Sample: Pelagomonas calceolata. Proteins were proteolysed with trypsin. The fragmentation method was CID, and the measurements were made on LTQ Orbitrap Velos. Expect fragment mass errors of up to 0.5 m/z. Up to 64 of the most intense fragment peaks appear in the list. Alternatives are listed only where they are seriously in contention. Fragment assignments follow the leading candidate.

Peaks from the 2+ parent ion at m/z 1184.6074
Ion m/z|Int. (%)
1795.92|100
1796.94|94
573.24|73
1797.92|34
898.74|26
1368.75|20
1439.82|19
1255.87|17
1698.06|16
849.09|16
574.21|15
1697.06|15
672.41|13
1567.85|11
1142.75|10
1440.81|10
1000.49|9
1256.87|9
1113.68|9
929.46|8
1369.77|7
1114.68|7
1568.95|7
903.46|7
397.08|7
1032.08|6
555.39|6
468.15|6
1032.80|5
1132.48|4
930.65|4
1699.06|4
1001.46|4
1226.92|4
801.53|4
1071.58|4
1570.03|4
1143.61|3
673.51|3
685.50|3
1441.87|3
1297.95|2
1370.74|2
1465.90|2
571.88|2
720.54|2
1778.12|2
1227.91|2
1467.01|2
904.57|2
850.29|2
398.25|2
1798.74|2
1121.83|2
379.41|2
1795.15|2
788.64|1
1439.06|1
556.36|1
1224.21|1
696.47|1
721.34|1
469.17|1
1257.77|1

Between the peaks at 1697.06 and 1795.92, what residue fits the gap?
The gap equals 98.86 and corresponds to valine (V), which has a residue mass of 99.07.

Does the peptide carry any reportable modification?
The answer is yes: a TMT 6/10/11-plex tag on the N-terminus.

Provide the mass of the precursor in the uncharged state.
2367.200 Da. Working: subtract the proton mass 1.00728 from the m/z, then multiply by 2.

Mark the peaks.
ion	m/z
y6	573.24
y7	672.41
y8	801.53
y9	929.46
y11	1113.68
y15	1465.90
b7	903.46
b9	1071.58
b10	1142.75
b13	1439.82
b14	1567.85
b15	1697.06
b16	1795.92
y6-H2O	555.39
y10 or b8	1000.49
y14 or b12	1368.75
y6-H2O isotope	556.36
y6 isotope	574.21
b7 isotope	904.57
y9 isotope	930.65
b10 isotope	1143.61
b13 isotope	1440.81
y15 isotope	1467.01
b14 isotope	1568.95
b15 isotope	1698.06
b16 isotope	1796.94

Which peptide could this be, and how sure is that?
1. [+229.1629]-ALSDGDDPAALLAQEVPGLEAS (very strong, 99%)